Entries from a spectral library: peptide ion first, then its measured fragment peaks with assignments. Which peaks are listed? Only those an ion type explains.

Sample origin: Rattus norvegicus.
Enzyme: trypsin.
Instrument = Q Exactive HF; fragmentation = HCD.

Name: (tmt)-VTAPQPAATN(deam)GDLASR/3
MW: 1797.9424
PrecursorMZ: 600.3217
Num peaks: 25
101.071 11 Imm-Q
141.103 17 internal AP-28
169.097 22 internal AP
175.119 15 y1
226.119 26 internal PQ
230.171 30 tag ion
240.134 13 internal PAA
329.241 7 b1
333.190 7 y3
430.289 17 b2
446.274 20 y4
473.331 7 a3
483.317 6 b3-18
501.324 100 b3
537.268 9 y11^2+
598.372 12 b4
618.322 35 y6
698.438 12 a5
726.436 71 b5
733.347 29 y7
834.398 28 y8
905.433 24 y9
976.478 12 y10
1055.510 8 y11-18
1073.523 25 y11
Match confidence: 99%

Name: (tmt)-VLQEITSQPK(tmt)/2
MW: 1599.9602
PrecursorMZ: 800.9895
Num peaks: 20
230.170 100 tag ion
301.244 15 a1
329.239 40 b1
376.276 35 y1
442.324 20 b2
473.330 74 y2
570.383 17 b3
688.425 13 y4
699.427 24 b4
789.472 19 y5
792.468 23 p-17^2+
812.509 18 b5
902.556 12 y6
913.563 9 b6
1000.582 6 b7
1031.599 10 y7
1110.626 11 b8-18
1128.649 16 b8
1159.660 8 y8
1272.743 14 y9
Match confidence: 99%